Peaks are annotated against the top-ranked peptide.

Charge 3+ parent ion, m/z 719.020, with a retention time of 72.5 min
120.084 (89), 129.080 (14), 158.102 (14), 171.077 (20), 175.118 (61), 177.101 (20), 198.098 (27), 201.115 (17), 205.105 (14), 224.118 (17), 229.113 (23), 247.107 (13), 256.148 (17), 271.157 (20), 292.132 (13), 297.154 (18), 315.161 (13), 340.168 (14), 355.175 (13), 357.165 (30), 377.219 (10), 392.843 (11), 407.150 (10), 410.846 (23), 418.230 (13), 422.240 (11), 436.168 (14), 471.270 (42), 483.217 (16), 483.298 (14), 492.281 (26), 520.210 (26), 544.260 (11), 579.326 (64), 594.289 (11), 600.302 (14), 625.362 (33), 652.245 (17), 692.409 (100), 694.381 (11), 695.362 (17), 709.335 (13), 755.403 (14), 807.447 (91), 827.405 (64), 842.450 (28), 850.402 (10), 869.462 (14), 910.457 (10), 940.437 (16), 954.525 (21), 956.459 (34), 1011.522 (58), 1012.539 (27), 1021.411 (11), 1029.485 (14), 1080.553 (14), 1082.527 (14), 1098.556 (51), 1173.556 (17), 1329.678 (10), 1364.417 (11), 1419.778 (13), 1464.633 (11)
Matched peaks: 175.118 -> y1 +R | 579.326 -> y5 | 692.409 -> y6 +L | 807.447 -> y7 +D | 1011.522 -> y9 +GF | 1098.556 -> y10 +S | 600.302 -> y11++ +T | 315.161 -> b3 +NTV | 471.270 -> b4 +R | 827.405 -> b8 | 956.459 -> b9 +E | 1080.553 -> y10-H2O | 297.154 -> b3-H2O | 292.132 -> internal-SGF
Putative peptide: NTVRPGSDETSGFDLSGFIR (prob. 99%)
Modified residues: none
Elemental formula: C92H143N27O33
Share of listed intensity explained: 42%
Bonds covered: 10 of 19
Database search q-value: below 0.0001
Protein: GTPase HflX (hflX, A0AB72VC18)
Protein's organism: Corynebacterium glutamicum
Residues the ladder does not order: N1-V3, P5-D8, G12-F13, S16-I19

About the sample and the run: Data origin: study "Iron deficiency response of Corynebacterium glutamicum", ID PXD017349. This one is from Corynebacterium glutamicum ATCC 13032. Sample details: strain: ATCC 13032; genotype: wild type; material: cells; medium: glucose minimal medium; time: late exponential phase; treatment: regular iron; dose: 36 µM iron. The digest was prepared with trypsin. The mass spectrometer used for acquisition was TripleTOF 6600.